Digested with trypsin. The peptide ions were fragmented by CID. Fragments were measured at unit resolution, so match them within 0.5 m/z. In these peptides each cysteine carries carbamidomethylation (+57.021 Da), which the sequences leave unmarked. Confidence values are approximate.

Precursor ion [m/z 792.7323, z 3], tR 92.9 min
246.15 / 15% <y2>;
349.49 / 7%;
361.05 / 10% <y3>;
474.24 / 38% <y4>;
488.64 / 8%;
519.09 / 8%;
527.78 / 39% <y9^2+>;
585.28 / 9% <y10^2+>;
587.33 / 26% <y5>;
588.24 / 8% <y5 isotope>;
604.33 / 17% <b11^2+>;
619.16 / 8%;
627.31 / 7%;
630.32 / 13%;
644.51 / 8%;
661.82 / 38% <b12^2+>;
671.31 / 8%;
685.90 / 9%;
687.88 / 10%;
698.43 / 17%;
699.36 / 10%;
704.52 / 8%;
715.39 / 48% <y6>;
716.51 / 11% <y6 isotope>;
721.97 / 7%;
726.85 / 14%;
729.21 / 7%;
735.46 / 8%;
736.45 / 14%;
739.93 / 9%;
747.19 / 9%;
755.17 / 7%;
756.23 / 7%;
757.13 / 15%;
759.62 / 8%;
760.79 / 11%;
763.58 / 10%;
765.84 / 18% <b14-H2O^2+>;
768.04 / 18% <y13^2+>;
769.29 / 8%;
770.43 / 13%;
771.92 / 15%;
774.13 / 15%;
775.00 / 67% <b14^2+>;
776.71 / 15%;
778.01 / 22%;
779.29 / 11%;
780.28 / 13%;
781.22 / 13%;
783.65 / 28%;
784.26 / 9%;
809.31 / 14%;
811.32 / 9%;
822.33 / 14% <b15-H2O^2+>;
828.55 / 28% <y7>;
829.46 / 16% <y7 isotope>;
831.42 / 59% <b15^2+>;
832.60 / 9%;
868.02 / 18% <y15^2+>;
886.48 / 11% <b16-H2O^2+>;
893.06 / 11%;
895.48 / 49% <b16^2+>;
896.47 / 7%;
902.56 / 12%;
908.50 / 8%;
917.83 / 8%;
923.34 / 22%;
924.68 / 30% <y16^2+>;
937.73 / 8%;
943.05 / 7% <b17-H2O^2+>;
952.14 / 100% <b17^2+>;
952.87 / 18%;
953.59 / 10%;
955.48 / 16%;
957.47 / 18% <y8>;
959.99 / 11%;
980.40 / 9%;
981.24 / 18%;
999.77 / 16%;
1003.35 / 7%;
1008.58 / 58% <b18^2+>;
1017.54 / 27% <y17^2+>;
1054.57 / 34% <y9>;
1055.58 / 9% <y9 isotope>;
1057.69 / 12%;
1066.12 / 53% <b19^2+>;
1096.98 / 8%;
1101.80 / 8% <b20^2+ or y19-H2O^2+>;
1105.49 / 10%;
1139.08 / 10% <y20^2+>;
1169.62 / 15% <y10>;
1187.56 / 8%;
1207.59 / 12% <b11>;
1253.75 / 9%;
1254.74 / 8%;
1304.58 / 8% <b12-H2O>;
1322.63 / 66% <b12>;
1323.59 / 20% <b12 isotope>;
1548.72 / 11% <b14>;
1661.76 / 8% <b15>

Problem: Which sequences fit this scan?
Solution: VGADWLAEHIDDPEIQIIDAR
Reliability: 0.99
Alternatives: none

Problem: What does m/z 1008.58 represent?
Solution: The annotation at m/z 1008.58 is b18^2+, which stands for the first 18 residues (VGADWLAEHIDDPEIQII), charge 2+.